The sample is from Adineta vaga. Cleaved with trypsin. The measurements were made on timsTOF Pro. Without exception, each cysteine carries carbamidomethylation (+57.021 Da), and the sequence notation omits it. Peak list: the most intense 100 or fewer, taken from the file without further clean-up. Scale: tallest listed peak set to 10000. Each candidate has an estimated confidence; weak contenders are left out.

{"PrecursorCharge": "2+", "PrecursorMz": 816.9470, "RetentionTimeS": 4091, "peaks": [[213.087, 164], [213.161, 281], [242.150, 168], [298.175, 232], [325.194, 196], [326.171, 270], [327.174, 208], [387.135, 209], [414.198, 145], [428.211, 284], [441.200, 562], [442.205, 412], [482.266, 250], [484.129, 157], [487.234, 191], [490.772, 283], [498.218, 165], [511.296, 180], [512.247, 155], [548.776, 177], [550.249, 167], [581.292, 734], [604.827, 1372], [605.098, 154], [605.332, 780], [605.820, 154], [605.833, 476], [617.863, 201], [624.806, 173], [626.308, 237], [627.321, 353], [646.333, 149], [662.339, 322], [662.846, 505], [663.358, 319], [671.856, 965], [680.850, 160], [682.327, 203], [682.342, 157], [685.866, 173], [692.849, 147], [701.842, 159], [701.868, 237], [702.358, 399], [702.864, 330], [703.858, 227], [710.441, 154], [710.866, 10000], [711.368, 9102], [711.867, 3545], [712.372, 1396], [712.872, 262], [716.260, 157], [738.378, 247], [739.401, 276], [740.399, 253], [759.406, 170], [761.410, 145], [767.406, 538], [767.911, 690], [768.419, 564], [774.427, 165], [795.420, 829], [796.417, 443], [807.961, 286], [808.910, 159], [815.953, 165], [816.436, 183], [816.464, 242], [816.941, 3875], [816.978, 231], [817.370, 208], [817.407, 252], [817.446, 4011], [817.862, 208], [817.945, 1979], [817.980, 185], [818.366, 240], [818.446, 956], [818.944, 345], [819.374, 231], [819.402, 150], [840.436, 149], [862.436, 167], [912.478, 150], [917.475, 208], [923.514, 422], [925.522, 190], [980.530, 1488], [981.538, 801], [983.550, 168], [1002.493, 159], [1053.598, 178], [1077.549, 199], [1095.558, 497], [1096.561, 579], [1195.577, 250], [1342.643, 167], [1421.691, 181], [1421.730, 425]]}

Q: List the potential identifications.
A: VIPDLN[Deamidated]GKLTGMAFR, high

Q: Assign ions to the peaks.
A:
710.87 y13²⁺
711.37 y13²⁺ isotope
816.94 precursor²⁺
711.87 y13²⁺ 2nd isotope
980.53 y9
712.37 y13²⁺ 3rd isotope
604.83 y11²⁺
795.42 y7
981.54 y9 isotope
605.33 y11²⁺ isotope
581.29 y5
767.91 y14²⁺ isotope
1096.56 y10 isotope
768.42 y14²⁺ 2nd isotope
441.20 internal PDLN[Deamidated]
767.41 y14²⁺
662.85 y12²⁺ isotope
1095.56 y10
605.83 y11²⁺ 2nd isotope
796.42 y7 isotope
923.51 y8
702.36 y13-NH3²⁺
702.86 y13-NH3²⁺ isotope
662.34 y12²⁺
490.77 y9²⁺
213.16 b2
326.17 internal IPD
482.27 y9-NH3²⁺
701.87 y13-H2O²⁺
682.33 y6
1077.55 y10-H2O
498.22 internal PDLN[Deamidated]G
213.09 internal PD

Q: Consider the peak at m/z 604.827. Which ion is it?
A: Peak m/z 604.827 -> y11²⁺: the last 11 residues (LNGKLTGMAFR), charge 2+.